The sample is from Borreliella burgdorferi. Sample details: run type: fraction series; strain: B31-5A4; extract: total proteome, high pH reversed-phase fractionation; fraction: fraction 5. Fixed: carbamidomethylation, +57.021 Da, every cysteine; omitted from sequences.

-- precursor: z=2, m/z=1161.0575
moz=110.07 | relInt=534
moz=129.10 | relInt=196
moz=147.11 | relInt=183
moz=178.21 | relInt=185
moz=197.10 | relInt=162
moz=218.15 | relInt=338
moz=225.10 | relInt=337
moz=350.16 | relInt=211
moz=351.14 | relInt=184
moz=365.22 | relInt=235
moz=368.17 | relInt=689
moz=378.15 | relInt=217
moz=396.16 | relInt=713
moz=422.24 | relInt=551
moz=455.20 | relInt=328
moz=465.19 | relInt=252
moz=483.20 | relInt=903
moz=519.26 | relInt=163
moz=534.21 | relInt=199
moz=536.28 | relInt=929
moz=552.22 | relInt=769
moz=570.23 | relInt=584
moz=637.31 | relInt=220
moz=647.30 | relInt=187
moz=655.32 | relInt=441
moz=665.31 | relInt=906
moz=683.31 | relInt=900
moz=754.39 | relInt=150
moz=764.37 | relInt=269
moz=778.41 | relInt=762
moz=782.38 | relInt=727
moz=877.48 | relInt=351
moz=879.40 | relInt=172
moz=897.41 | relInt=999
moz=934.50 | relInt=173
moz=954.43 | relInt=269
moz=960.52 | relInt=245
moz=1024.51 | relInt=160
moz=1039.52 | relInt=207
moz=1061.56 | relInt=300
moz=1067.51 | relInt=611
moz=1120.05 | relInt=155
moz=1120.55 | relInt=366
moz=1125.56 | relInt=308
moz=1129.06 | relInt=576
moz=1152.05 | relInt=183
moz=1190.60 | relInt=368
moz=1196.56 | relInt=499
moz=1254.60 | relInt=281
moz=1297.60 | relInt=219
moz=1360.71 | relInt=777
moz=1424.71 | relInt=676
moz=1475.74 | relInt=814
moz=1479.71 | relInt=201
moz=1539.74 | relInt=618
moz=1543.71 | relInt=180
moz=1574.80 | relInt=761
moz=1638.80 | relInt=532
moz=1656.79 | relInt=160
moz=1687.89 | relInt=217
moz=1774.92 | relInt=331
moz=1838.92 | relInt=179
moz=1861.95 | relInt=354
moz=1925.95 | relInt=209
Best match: GNSHSSIVDGLETM(ox)VLENGFAK
Probability correct: 99%
Molecular formula: C98H157N27O36S; Monoisotopic mass: 2320.1005 Da; Precursor error: -0.0 ppm; Share of listed intensity explained: 89%; Cleavages seen: 18 of 21
Explained peaks:
moz=110.07 | relInt=534 | label=imm(H)
moz=129.10 | relInt=196 | label=y1-H2O+
moz=147.11 | relInt=183 | label=y1+
moz=178.21 | relInt=185 | label=?
moz=197.10 | relInt=162 | label=internal SH-CO
moz=218.15 | relInt=338 | label=y2+
moz=225.10 | relInt=337 | label=internal SH
moz=350.16 | relInt=211 | label=?
moz=351.14 | relInt=184 | label=?
moz=365.22 | relInt=235 | label=y3+
moz=368.17 | relInt=689 | label=a4+
moz=378.15 | relInt=217 | label=b4-H2O+
moz=396.16 | relInt=713 | label=b4+
moz=422.24 | relInt=551 | label=y4+
moz=455.20 | relInt=328 | label=a5+
moz=465.19 | relInt=252 | label=b5-H2O+
moz=483.20 | relInt=903 | label=b5+
moz=519.26 | relInt=163 | label=y5-NH3+
moz=534.21 | relInt=199 | label=?
moz=536.28 | relInt=929 | label=y5+
moz=552.22 | relInt=769 | label=b6-H2O+
moz=570.23 | relInt=584 | label=b6+
moz=637.31 | relInt=220 | label=?
moz=647.30 | relInt=187 | label=?
moz=655.32 | relInt=441 | label=a7+
moz=665.31 | relInt=906 | label=?
moz=683.31 | relInt=900 | label=b7+
moz=754.39 | relInt=150 | label=a8+
moz=764.37 | relInt=269 | label=b8-H2O+
moz=778.41 | relInt=762 | label=y7+
moz=782.38 | relInt=727 | label=b8+
moz=877.48 | relInt=351 | label=y8+
moz=879.40 | relInt=172 | label=b9-H2O+
moz=897.41 | relInt=999 | label=b9+
moz=934.50 | relInt=173 | label=?
moz=954.43 | relInt=269 | label=b10+
moz=960.52 | relInt=245 | label=y9-CH4SO+
moz=1024.51 | relInt=160 | label=y9+
moz=1039.52 | relInt=207 | label=a11+
moz=1061.56 | relInt=300 | label=y10-CH4SO+
moz=1067.51 | relInt=611 | label=b11+
moz=1120.05 | relInt=155 | label=?
moz=1120.55 | relInt=366 | label=?
moz=1125.56 | relInt=308 | label=y10+
moz=1129.06 | relInt=576 | label=precursor-CH4SO++
moz=1152.05 | relInt=183 | label=precursor-H2O++
moz=1190.60 | relInt=368 | label=y11-CH4SO+
moz=1196.56 | relInt=499 | label=b12+
moz=1254.60 | relInt=281 | label=y11+
moz=1297.60 | relInt=219 | label=b13+
moz=1360.71 | relInt=777 | label=y13-CH4SO+
moz=1424.71 | relInt=676 | label=y13+
moz=1475.74 | relInt=814 | label=y14-CH4SO+
moz=1479.71 | relInt=201 | label=b15-CH4SO+
moz=1539.74 | relInt=618 | label=y14+
moz=1543.71 | relInt=180 | label=b15+
moz=1574.80 | relInt=761 | label=y15-CH4SO+
moz=1638.80 | relInt=532 | label=y15+
moz=1656.79 | relInt=160 | label=b16+
moz=1687.89 | relInt=217 | label=y16-CH4SO+
moz=1774.92 | relInt=331 | label=y17-CH4SO+
moz=1838.92 | relInt=179 | label=y17+
moz=1861.95 | relInt=354 | label=y18-CH4SO+
moz=1925.95 | relInt=209 | label=y18+